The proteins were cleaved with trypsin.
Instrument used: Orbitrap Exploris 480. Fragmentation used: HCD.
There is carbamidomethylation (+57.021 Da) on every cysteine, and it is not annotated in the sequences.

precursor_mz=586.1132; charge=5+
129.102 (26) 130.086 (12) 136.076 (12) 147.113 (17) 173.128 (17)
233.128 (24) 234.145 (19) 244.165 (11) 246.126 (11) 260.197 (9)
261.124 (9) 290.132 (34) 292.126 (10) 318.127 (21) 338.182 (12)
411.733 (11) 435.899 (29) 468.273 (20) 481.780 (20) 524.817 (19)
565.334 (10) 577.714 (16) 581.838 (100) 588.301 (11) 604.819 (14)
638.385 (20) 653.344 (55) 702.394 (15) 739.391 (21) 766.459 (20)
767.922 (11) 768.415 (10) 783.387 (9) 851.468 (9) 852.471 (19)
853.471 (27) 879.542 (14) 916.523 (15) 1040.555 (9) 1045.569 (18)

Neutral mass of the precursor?
Take the m/z, subtract 1.00728, multiply what remains by 5, and you get 2925.530 Da.

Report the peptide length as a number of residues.
Its length is 26 residues.

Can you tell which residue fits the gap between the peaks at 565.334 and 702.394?
Peak-to-peak difference 137.060; matches histidine (H), residue mass 137.059.

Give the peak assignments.
147.113 y1 +K, 234.145 y2 +S, 565.334 y5 +AFI, 702.394 y6 +H, 916.523 y8 +TL, 1045.569 y9 +E, 604.819 y10++ +Y, 653.344 y11++ +P, 435.899 y11+++, 338.182 b3 +SIH, 411.733 b7++, 468.273 b8++ +L, 524.817 b9++ +I, 581.838 b10++ +N, 638.385 b11++ +L, 767.922 b14++ +SDG, 129.102 y1-H2O, 130.086 y1-NH3, 173.128 a2, 233.128 int PY-CO, 261.124 int PY, 136.076 Y immonium

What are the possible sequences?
{"SIHSQLRLINLSDGSPYETLHAFISK": "99%"}

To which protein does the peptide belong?
Dynein heavy chain, cytoplasmic (LOC113503403, A0A7E5WLB6), residues 129 to 154.